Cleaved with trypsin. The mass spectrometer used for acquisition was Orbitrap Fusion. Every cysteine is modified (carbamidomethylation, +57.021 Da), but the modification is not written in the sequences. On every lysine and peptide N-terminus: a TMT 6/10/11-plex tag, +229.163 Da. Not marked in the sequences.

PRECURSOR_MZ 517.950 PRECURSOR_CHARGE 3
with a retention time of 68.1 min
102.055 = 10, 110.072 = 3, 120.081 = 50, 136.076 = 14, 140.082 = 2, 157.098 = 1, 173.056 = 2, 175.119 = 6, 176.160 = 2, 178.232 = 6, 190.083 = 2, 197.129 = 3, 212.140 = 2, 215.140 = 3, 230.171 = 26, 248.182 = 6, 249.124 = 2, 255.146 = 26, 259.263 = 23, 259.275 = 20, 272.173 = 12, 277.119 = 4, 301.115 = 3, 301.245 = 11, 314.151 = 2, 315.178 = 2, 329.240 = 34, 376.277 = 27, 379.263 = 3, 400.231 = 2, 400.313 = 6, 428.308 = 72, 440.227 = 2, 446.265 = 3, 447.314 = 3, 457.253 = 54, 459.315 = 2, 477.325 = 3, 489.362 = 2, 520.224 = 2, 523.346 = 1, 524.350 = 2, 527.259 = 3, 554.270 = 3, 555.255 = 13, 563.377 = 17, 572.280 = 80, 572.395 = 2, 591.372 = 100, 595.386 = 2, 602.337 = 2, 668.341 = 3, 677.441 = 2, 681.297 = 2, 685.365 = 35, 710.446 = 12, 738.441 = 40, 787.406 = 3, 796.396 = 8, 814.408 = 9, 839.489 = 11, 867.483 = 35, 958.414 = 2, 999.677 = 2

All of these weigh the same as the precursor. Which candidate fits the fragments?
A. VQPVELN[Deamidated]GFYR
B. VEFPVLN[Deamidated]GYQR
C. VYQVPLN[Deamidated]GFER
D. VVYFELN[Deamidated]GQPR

Select D (VVYFELN[Deamidated]GQPR).

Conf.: near certain, 99%
Peak labels: 102.055 = immonium E, 120.081 = immonium F, 136.076 = immonium Y, 173.056 = internal N[Deamidated]G, 175.119 = y(1), 230.171 = tag ion, 249.124 = internal FE-CO, 255.146 = y(2)-NH3, 272.173 = y(2), 277.119 = internal FE, 301.115 = internal N[Deamidated]GQ, 301.245 = a(1), 329.240 = b(1), 400.231 = y(3), 400.313 = a(2), 428.308 = b(2), 440.227 = y(4)-NH3, 457.253 = y(4), 555.255 = y(5)-NH3, 563.377 = a(3), 572.280 = y(5), 591.372 = b(3), 668.341 = y(6)-NH3, 685.365 = y(6), 710.446 = a(4), 738.441 = b(4), 796.396 = y(7)-H2O, 814.408 = y(7), 839.489 = a(5), 867.483 = b(5)